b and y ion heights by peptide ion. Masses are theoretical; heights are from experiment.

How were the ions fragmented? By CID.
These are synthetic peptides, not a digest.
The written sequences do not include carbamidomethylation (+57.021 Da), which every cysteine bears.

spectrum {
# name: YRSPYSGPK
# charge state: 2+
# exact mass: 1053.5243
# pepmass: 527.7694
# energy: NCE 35
#1 mz 194.6132 intensity 40 y4(2+)
#2 mz 244.1656 intensity 390 y2
#3 mz 252.6319 intensity 30 b4(2+)
#4 mz 276.1448 intensity 80 y5(2+)
#5 mz 301.1870 intensity 310 y3
#6 mz 320.1717 intensity 330 b2
#7 mz 324.6712 intensity 80 y6(2+)
#8 mz 334.1635 intensity 50 b5(2+)
#9 mz 368.1872 intensity 80 y7(2+)
#10 mz 377.6796 intensity 80 b6(2+)
#11 mz 388.2191 intensity 580 y4
#12 mz 406.1903 intensity 210 b7(2+)
#13 mz 407.2037 intensity 160 b3
#14 mz 446.2378 intensity 430 y8(2+)
#15 mz 504.2565 intensity 610 b4
#16 mz 551.2824 intensity 120 y5
#17 mz 648.3351 intensity 360 y6
#18 mz 667.3198 intensity 390 b5
#19 mz 735.3672 intensity 760 y7
#20 mz 754.3519 intensity 310 b6
#21 mz 811.3734 intensity 1000 b7
#22 mz 891.4683 intensity 110 y8
#23 mz 908.4261 intensity 170 b8
}

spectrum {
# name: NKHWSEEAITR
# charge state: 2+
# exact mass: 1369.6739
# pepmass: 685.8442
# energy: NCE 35
#1 mz 243.1452 intensity 70 b2
#2 mz 276.1666 intensity 20 y2
#3 mz 380.2041 intensity 30 b3
#4 mz 389.2507 intensity 10 y3
#5 mz 460.2878 intensity 60 y4
#6 mz 548.2645 intensity 30 b9(2+)
#7 mz 564.7753 intensity 1000 y9(2+)
#8 mz 566.2834 intensity 100 b4
#9 mz 589.3304 intensity 60 y5
#10 mz 628.8228 intensity 80 y10(2+)
#11 mz 653.3154 intensity 40 b5
#12 mz 718.3730 intensity 50 y6
#13 mz 782.3580 intensity 20 b6
#14 mz 805.4050 intensity 400 y7
#15 mz 911.4006 intensity 30 b7
#16 mz 982.4377 intensity 10 b8
#17 mz 991.4843 intensity 610 y8
#18 mz 1095.5217 intensity 30 b9
#19 mz 1128.5432 intensity 540 y9
#20 mz 1196.5695 intensity 20 b10
}

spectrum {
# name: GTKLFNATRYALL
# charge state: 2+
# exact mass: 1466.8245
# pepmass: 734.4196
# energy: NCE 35
#1 mz 400.2554 intensity 10 b4
#2 mz 479.2864 intensity 10 y4
#3 mz 495.2800 intensity 20 b9(2+)
#4 mz 547.3239 intensity 40 b5
#5 mz 576.8116 intensity 60 b10(2+)
#6 mz 591.3375 intensity 80 y10(2+)
#7 mz 612.3302 intensity 470 b11(2+)
#8 mz 655.3850 intensity 120 y11(2+)
#9 mz 661.3668 intensity 60 b6
#10 mz 668.8723 intensity 1000 b12(2+)
#11 mz 705.9088 intensity 60 y12(2+)
#12 mz 807.4723 intensity 20 y7
#13 mz 921.5153 intensity 60 y8
#14 mz 989.5527 intensity 40 b9
#15 mz 1068.5836 intensity 100 y9
#16 mz 1181.6677 intensity 50 y10
#17 mz 1223.6531 intensity 250 b11
#18 mz 1336.7372 intensity 160 b12
}

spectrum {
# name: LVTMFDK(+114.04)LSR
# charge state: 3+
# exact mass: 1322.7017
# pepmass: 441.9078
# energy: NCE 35
#1 mz 213.1598 intensity 140 b2
#2 mz 262.1510 intensity 60 y2
#3 mz 309.1901 intensity 60 y4(2+)
#4 mz 314.2074 intensity 20 b3
#5 mz 366.7036 intensity 30 y5(2+)
#6 mz 375.2350 intensity 60 y3
#7 mz 505.7580 intensity 50 y7(2+)
#8 mz 531.7863 intensity 10 b8(2+)
#9 mz 556.2819 intensity 1000 y8(2+)
#10 mz 605.8161 intensity 80 y9(2+)
#11 mz 617.3729 intensity 20 y4
#12 mz 707.3433 intensity 10 b6
#13 mz 879.4683 intensity 30 y6
}

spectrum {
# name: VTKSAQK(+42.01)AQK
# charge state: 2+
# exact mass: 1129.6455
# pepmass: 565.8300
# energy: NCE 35
#1 mz 201.1234 intensity 30 b2
#2 mz 244.1474 intensity 50 b5(2+)
#3 mz 275.1714 intensity 70 y2
#4 mz 322.6899 intensity 30 y5(2+)
#5 mz 329.2183 intensity 110 b3
#6 mz 346.2085 intensity 70 y3
#7 mz 393.2294 intensity 100 b7(2+)
#8 mz 401.7245 intensity 60 y7(2+)
#9 mz 416.2504 intensity 70 b4
#10 mz 428.7480 intensity 50 b8(2+)
#11 mz 465.7720 intensity 1000 y8(2+)
#12 mz 487.2875 intensity 300 b5
#13 mz 492.7773 intensity 40 b9(2+)
#14 mz 516.3140 intensity 710 y4
#15 mz 615.3461 intensity 310 b6
#16 mz 644.3726 intensity 100 y5
#17 mz 715.4097 intensity 260 y6
#18 mz 785.4516 intensity 240 b7
#19 mz 802.4418 intensity 850 y7
#20 mz 856.4887 intensity 150 b8
#21 mz 930.5367 intensity 270 y8
#22 mz 984.5472 intensity 130 b9
}

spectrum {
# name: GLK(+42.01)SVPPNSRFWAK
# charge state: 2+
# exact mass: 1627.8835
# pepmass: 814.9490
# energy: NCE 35
#1 mz 341.2183 intensity 60 b3
#2 mz 404.2292 intensity 20 y3
#3 mz 428.2504 intensity 30 b4
#4 mz 454.7405 intensity 20 y7(2+)
#5 mz 527.3188 intensity 20 b5
#6 mz 551.2977 intensity 20 y4
#7 mz 551.7933 intensity 40 y9(2+)
#8 mz 601.3275 intensity 20 y10(2+)
#9 mz 613.3380 intensity 20 b11(2+)
#10 mz 644.8435 intensity 40 y11(2+)
#11 mz 706.3777 intensity 30 b12(2+)
#12 mz 707.3987 intensity 30 y5
#13 mz 721.4243 intensity 30 b7
#14 mz 729.8962 intensity 50 y12(2+)
#15 mz 741.8962 intensity 50 b13(2+)
#16 mz 786.4383 intensity 70 y13(2+)
#17 mz 794.4308 intensity 50 y6
#18 mz 922.4993 intensity 10 b9
#19 mz 1005.5265 intensity 40 y8
#20 mz 1078.6003 intensity 10 b10
#21 mz 1102.5792 intensity 1000 y9
#22 mz 1201.6477 intensity 50 y10
#23 mz 1225.6688 intensity 40 b11
#24 mz 1288.6797 intensity 80 y11
#25 mz 1411.7480 intensity 50 b12
#26 mz 1482.7852 intensity 50 b13
}

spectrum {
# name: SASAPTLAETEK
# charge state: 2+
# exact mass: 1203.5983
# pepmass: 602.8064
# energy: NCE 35
#1 mz 246.1084 intensity 50 b3
#2 mz 276.1554 intensity 20 y2
#3 mz 317.1456 intensity 100 b4
#4 mz 377.2031 intensity 60 y3
#5 mz 396.2109 intensity 20 y7(2+)
#6 mz 414.1983 intensity 10 b5
#7 mz 444.7373 intensity 240 y8(2+)
#8 mz 480.2558 intensity 90 y9(2+)
#9 mz 506.2457 intensity 90 y4
#10 mz 515.2460 intensity 190 b6
#11 mz 523.7719 intensity 200 y10(2+)
#12 mz 559.2904 intensity 50 y11(2+)
#13 mz 577.2828 intensity 120 y5
#14 mz 628.3301 intensity 50 b7
#15 mz 690.3668 intensity 30 y6
#16 mz 699.3672 intensity 50 b8
#17 mz 791.4146 intensity 40 y7
#18 mz 828.4098 intensity 30 b9
#19 mz 888.4673 intensity 1000 y8
#20 mz 929.4575 intensity 30 b10
#21 mz 959.5044 intensity 100 y9
#22 mz 1046.5364 intensity 210 y10
#23 mz 1058.5000 intensity 30 b11
}

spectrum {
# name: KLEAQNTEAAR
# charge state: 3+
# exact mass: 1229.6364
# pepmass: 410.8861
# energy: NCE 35
#1 mz 175.1190 intensity 103 y1
#2 mz 242.1863 intensity 69 b2
#3 mz 246.1561 intensity 103 y2
#4 mz 274.1454 intensity 103 y5(2+)
#5 mz 285.6659 intensity 138 b5(2+)
#6 mz 317.1932 intensity 793 y3
#7 mz 331.1668 intensity 103 y6(2+)
#8 mz 342.6874 intensity 138 b6(2+)
#9 mz 371.2289 intensity 241 b3
#10 mz 393.2112 intensity 1000 b7(2+)
#11 mz 395.1961 intensity 69 y7(2+)
#12 mz 430.7147 intensity 103 y8(2+)
#13 mz 442.2660 intensity 138 b4
#14 mz 446.2358 intensity 655 y4
#15 mz 457.7325 intensity 586 b8(2+)
#16 mz 493.2511 intensity 69 b9(2+)
#17 mz 495.2360 intensity 34 y9(2+)
#18 mz 528.7697 intensity 69 b10(2+)
#19 mz 547.2834 intensity 138 y5
#20 mz 551.7780 intensity 827 y10(2+)
#21 mz 570.3246 intensity 172 b5
#22 mz 661.3264 intensity 69 y6
#23 mz 684.3675 intensity 138 b6
}

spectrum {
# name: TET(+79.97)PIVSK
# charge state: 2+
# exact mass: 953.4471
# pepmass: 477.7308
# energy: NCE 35
#1 mz 147.1128 intensity 60 y1
#2 mz 231.0975 intensity 580 b2
#3 mz 234.1448 intensity 270 y2
#4 mz 272.1787 intensity 80 y5(2+)
#5 mz 333.2133 intensity 230 y3
#6 mz 362.6857 intensity 20 y6(2+)
#7 mz 412.1116 intensity 390 b3
#8 mz 427.2070 intensity 140 y7(2+)
#9 mz 446.2973 intensity 160 y4
#10 mz 509.1643 intensity 10 b4
#11 mz 543.3501 intensity 1000 y5
#12 mz 622.2484 intensity 70 b5
#13 mz 721.3168 intensity 40 b6
#14 mz 724.3641 intensity 850 y6
#15 mz 808.3488 intensity 40 b7
#16 mz 853.4067 intensity 40 y7
}

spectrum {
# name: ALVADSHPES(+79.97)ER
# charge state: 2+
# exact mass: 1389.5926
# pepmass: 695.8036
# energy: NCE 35
#1 mz 284.1969 intensity 400 b3
#2 mz 304.1616 intensity 720 y2
#3 mz 355.2340 intensity 120 b4
#4 mz 396.2060 intensity 30 b8(2+)
#5 mz 417.6607 intensity 10 y6(2+)
#6 mz 461.1767 intensity 120 y7(2+)
#7 mz 470.2609 intensity 750 b5
#8 mz 471.1599 intensity 310 y3
#9 mz 518.6902 intensity 70 y8(2+)
#10 mz 544.2264 intensity 30 b10(2+)
#11 mz 554.2087 intensity 480 y9(2+)
#12 mz 557.2930 intensity 450 b6
#13 mz 600.2025 intensity 860 y4
#14 mz 603.7430 intensity 1000 y10(2+)
#15 mz 608.7477 intensity 70 b11(2+)
#16 mz 660.2850 intensity 140 y11(2+)
#17 mz 791.4046 intensity 80 b8
#18 mz 834.3141 intensity 340 y6
#19 mz 920.4472 intensity 290 b9
#20 mz 921.3462 intensity 1000 y7
#21 mz 1036.3732 intensity 290 y8
#22 mz 1087.4456 intensity 30 b10
#23 mz 1107.4103 intensity 390 y9
#24 mz 1206.4786 intensity 100 y10
#25 mz 1216.4882 intensity 210 b11
}

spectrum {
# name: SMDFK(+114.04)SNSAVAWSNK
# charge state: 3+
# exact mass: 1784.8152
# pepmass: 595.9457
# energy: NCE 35
#1 mz 219.0798 intensity 80 b2
#2 mz 261.1557 intensity 40 y2
#3 mz 303.1557 intensity 30 y5(2+)
#4 mz 334.1067 intensity 100 b3
#5 mz 348.1878 intensity 120 y3
#6 mz 352.6899 intensity 50 y6(2+)
#7 mz 388.2085 intensity 30 y7(2+)
#8 mz 405.6762 intensity 10 b6(2+)
#9 mz 431.7245 intensity 30 y8(2+)
#10 mz 462.6976 intensity 50 b7(2+)
#11 mz 481.1751 intensity 100 b4
#12 mz 488.7460 intensity 50 y9(2+)
#13 mz 506.2137 intensity 90 b8(2+)
#14 mz 532.2620 intensity 160 y10(2+)
#15 mz 534.2671 intensity 460 y4
#16 mz 541.7322 intensity 220 b9(2+)
#17 mz 605.3042 intensity 630 y5
#18 mz 626.7850 intensity 110 b11(2+)
#19 mz 653.3309 intensity 100 y11(2+)
#20 mz 704.3726 intensity 510 y6
#21 mz 719.8246 intensity 60 b12(2+)
#22 mz 723.3130 intensity 150 b5
#23 mz 726.8651 intensity 160 y12(2+)
#24 mz 763.3406 intensity 60 b13(2+)
#25 mz 775.4097 intensity 330 y7
#26 mz 784.3786 intensity 1000 y13(2+)
#27 mz 810.3451 intensity 40 b6
#28 mz 820.3621 intensity 30 b14(2+)
#29 mz 849.8989 intensity 30 y14(2+)
#30 mz 862.4418 intensity 50 y8
#31 mz 924.3880 intensity 30 b7
#32 mz 1011.4200 intensity 20 b8
#33 mz 1063.5167 intensity 10 y10
#34 mz 1082.4572 intensity 70 b9
#35 mz 1181.5255 intensity 20 b10
}

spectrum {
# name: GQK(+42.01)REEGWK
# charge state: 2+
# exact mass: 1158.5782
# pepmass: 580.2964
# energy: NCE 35
#1 mz 186.0873 intensity 40 b2
#2 mz 333.1921 intensity 110 y2
#3 mz 356.1928 intensity 70 b3
#4 mz 385.6932 intensity 10 b6(2+)
#5 mz 390.2136 intensity 540 y3
#6 mz 402.7036 intensity 10 y6(2+)
#7 mz 414.2039 intensity 40 b7(2+)
#8 mz 487.7563 intensity 130 y7(2+)
#9 mz 507.2436 intensity 150 b8(2+)
#10 mz 512.2939 intensity 130 b4
#11 mz 519.2562 intensity 320 y4
#12 mz 551.7856 intensity 90 y8(2+)
#13 mz 641.3365 intensity 450 b5
#14 mz 648.2988 intensity 70 y5
#15 mz 770.3792 intensity 940 b6
#16 mz 804.3999 intensity 80 y6
#17 mz 827.4006 intensity 380 b7
#18 mz 974.5054 intensity 120 y7
#19 mz 1013.4799 intensity 1000 b8
}

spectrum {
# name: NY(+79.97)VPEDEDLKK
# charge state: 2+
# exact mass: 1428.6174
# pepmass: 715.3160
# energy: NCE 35
#1 mz 358.0799 intensity 310 b2
#2 mz 388.2918 intensity 20 y3
#3 mz 438.7191 intensity 30 y7(2+)
#4 mz 457.1483 intensity 400 b3
#5 mz 487.2455 intensity 20 y8(2+)
#6 mz 503.3188 intensity 20 y4
#7 mz 536.7797 intensity 20 y9(2+)
#8 mz 632.3614 intensity 60 y5
#9 mz 658.2945 intensity 20 y10(2+)
#10 mz 683.2437 intensity 20 b5
#11 mz 747.3883 intensity 40 y6
#12 mz 798.2706 intensity 30 b6
#13 mz 876.4309 intensity 20 y7
#14 mz 927.3132 intensity 10 b7
#15 mz 973.4836 intensity 1000 y8
#16 mz 1042.3401 intensity 20 b8
#17 mz 1072.5521 intensity 210 y9
#18 mz 1155.4242 intensity 10 b9
#19 mz 1283.5192 intensity 20 b10
}

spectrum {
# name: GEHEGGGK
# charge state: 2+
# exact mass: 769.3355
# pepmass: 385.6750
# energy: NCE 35
#1 mz 147.1128 intensity 10 y1
#2 mz 187.0713 intensity 50 b2
#3 mz 261.1557 intensity 10 y3
#4 mz 284.1115 intensity 10 b6(2+)
#5 mz 292.6430 intensity 1000 y6(2+)
#6 mz 318.1772 intensity 140 y4
#7 mz 324.1302 intensity 90 b3
#8 mz 357.1643 intensity 30 y7(2+)
#9 mz 447.2198 intensity 180 y5
#10 mz 453.1729 intensity 70 b4
#11 mz 567.2158 intensity 20 b6
#12 mz 584.2787 intensity 220 y6
#13 mz 624.2372 intensity 60 b7
}